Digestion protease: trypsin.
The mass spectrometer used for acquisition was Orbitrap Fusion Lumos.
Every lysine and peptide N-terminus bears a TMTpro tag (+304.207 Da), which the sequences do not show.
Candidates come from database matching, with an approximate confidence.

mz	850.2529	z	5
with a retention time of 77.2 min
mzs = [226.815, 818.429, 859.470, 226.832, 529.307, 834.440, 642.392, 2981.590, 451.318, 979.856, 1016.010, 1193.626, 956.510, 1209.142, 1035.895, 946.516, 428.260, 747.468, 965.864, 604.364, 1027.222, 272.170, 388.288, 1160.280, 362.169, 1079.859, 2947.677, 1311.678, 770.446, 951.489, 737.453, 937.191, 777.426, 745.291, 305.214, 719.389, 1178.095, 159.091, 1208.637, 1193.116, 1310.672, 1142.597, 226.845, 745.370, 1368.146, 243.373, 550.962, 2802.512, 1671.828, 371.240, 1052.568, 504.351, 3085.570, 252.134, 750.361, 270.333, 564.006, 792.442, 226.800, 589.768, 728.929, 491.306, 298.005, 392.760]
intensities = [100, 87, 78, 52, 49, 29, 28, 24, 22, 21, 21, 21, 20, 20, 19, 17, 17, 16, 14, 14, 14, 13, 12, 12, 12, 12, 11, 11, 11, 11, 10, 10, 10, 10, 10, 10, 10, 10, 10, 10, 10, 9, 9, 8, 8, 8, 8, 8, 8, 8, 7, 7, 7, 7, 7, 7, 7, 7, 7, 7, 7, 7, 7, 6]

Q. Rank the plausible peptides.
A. GLEDENSAKDYAEIKPYTPAWGEQITGVPR [secure]

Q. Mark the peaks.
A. 272.170 y2 | 371.240 y3 | 428.260 y4 | 529.307 y5 | 642.392 y6 | 770.446 y7 | 956.510 y9 | 1142.597 y10 | 1310.672 y12 | 1671.828 y15 | 1052.568 y16²⁺ | 1209.142 y19²⁺ | 604.364 b3 | 719.389 b4 | 834.440 b10²⁺ | 951.489 b12²⁺ | 1016.010 b13²⁺ | 859.470 b15³⁺ | 979.856 b18³⁺ | 1035.895 b20³⁺ | 362.169 PYT internal | 159.091 immonium W | 305.214 intact tag | 1311.678 y12 13C